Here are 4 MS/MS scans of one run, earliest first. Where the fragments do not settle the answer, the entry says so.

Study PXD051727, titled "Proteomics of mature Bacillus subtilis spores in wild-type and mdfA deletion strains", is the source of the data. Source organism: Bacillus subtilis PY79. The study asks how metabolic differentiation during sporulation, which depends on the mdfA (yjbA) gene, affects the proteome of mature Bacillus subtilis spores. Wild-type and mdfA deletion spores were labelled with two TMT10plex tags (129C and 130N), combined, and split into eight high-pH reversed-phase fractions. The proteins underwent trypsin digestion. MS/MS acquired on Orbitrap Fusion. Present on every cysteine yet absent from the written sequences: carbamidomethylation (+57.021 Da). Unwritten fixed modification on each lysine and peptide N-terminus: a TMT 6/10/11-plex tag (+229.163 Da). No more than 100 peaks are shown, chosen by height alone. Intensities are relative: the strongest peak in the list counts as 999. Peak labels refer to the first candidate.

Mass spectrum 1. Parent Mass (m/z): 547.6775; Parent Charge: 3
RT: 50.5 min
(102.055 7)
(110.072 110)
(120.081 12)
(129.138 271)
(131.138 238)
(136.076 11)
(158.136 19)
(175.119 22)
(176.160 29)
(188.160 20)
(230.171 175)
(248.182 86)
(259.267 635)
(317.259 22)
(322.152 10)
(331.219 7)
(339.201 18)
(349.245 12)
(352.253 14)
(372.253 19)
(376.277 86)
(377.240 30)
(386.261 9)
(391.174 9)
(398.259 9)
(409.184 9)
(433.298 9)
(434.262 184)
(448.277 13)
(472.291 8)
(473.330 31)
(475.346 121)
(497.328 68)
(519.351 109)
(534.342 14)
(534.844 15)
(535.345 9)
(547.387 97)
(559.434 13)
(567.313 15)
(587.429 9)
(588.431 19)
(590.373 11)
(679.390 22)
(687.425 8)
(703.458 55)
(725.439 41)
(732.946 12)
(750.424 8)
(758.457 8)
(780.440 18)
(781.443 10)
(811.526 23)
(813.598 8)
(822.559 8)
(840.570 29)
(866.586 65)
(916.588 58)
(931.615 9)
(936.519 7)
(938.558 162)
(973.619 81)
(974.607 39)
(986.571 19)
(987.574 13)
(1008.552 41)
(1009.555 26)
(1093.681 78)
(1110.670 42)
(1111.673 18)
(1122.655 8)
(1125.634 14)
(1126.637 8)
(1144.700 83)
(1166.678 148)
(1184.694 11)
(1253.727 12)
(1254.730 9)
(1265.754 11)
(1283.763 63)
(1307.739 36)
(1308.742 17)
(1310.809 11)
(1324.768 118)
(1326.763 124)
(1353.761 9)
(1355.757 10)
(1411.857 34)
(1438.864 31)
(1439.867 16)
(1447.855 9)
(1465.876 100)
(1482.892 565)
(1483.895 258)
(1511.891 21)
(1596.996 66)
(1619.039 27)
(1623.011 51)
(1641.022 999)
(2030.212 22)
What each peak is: 376.277 is y1; 475.346 is y2; 590.373 is y3; 703.458 is y4; 1310.809 is y7; 331.219 is b1; 1166.678 is b6; 1265.754 is b7; 1641.022 is prec; 230.171 is whole tag; 129.138 is reporter ion; 131.138 is reporter ion
Match: TLKDIDVK plus a sodium ion in place of a proton (+21.982 Da), site not determined, 40%

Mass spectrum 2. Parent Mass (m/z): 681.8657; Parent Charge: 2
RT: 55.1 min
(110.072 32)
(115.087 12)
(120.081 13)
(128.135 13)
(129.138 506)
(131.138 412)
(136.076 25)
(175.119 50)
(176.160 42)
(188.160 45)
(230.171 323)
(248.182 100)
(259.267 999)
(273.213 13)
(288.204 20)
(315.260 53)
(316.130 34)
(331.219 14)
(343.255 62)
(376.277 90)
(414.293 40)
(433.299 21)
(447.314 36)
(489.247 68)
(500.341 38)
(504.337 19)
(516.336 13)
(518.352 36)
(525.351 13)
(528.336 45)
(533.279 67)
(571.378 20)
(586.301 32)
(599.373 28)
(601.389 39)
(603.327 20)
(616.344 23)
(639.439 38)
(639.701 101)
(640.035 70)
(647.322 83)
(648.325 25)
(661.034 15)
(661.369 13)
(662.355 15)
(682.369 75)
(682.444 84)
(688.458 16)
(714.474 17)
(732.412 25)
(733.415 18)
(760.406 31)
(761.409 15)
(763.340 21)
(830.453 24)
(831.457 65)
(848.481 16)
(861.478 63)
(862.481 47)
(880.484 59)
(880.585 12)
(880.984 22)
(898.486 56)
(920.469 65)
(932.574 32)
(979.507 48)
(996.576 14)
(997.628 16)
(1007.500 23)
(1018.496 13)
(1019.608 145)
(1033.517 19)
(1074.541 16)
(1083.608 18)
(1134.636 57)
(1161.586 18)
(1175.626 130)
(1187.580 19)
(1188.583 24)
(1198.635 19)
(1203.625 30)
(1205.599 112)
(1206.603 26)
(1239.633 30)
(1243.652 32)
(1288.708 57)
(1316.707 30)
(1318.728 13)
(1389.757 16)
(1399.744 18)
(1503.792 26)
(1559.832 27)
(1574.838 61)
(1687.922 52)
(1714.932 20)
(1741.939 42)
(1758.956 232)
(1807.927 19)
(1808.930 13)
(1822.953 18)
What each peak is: 175.119 is y1; 288.204 is y2; 603.327 is y4; 830.453 is y6; 331.219 is b1; 533.279 is b3; 647.322 is b4; 760.406 is b5; 489.247 is y3-NH3; 586.301 is y4-NH3; 732.412 is a5; 230.171 is whole tag; 128.135 is reporter ion; 129.138 is reporter ion; 131.138 is reporter ion; 648.325 is b4 13C; 733.415 is a5 13C; 761.409 is b5 13C
Match: TSDNIPW(+31.99)LR, 40%

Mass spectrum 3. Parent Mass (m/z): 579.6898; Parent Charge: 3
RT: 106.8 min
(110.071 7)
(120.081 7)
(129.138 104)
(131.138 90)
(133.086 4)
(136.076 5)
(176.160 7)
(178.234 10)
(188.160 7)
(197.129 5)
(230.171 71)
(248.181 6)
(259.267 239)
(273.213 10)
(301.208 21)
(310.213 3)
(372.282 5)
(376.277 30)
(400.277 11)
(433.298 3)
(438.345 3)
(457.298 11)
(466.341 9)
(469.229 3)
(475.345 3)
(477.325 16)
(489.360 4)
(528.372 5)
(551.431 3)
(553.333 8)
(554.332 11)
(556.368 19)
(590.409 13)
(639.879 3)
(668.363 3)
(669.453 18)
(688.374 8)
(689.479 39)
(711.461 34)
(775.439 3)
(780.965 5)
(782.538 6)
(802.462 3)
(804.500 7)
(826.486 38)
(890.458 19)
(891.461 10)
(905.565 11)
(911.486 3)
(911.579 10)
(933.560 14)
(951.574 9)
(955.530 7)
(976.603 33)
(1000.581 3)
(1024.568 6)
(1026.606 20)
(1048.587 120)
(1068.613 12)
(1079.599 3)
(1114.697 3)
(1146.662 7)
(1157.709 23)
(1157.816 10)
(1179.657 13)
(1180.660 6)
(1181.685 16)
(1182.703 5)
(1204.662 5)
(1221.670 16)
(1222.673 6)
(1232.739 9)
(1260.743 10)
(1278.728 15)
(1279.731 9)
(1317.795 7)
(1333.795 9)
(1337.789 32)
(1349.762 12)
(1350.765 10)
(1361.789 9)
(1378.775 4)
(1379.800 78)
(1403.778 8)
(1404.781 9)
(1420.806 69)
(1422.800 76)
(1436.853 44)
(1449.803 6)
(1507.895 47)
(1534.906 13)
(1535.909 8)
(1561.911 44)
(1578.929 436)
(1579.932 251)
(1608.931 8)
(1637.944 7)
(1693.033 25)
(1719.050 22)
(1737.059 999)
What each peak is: 376.277 is y1; 477.325 is y2; 590.409 is y3; 689.479 is y4; 826.486 is y5; 955.530 is y6; 1068.613 is y7; 1337.789 is y10; 1436.853 is y11; 301.208 is b1; 400.277 is b2; 457.298 is b3; 556.368 is b4; 669.453 is b5; 782.538 is b6; 911.579 is b7; 1048.587 is b8; 1260.743 is b10; 1361.789 is b11; 273.213 is a1; 372.282 is a2; 528.372 is a4; 1232.739 is a10; 1333.795 is a11; 1737.059 is prec; 230.171 is whole tag; 129.138 is reporter ion; 131.138 is reporter ion
Match: AVGVLIEDVLTK and a sodium ion in place of a proton (+21.982 Da), position not fixed by the fragments, 90%

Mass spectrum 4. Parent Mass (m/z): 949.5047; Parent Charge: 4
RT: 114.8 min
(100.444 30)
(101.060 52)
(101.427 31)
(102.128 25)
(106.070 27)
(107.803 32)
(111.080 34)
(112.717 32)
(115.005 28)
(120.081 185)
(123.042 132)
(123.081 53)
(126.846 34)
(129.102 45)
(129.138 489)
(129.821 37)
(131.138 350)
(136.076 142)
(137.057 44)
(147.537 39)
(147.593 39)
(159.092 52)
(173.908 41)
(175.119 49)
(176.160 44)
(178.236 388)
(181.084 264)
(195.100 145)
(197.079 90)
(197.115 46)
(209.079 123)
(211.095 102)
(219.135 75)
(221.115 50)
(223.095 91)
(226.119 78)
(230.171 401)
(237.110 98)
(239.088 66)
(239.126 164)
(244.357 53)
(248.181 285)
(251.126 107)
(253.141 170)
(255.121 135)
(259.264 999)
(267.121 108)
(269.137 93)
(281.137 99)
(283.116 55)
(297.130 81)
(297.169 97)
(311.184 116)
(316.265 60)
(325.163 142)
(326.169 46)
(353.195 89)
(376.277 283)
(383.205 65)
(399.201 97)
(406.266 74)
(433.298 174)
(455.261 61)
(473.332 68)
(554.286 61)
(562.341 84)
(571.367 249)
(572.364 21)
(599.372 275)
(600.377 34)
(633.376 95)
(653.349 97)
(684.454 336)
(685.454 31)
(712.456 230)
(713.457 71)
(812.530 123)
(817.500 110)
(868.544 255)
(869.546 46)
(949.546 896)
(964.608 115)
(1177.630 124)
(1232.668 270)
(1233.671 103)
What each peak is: 376.277 is y1; 433.298 is y2; 562.341 is y3; 633.376 is y4; 817.500 is y6; 571.367 is b3; 684.454 is b4; 868.544 is b6; 120.081 is immonium F; 230.171 is whole tag; 129.138 is reporter ion; 131.138 is reporter ion; 685.454 is b4 13C; 869.546 is b6 13C
Match: EVLIPSFPVEPVDTTGAGDTFN(+0.98)AAFAVALAEGK via the M+2 peak, 75%; or EVLIPSFPVEPVDTTGAGDTFNAAFAVALAEGK via the M+3 peak, 15%
The 1 Da shift has two readings: isotope or deamidation.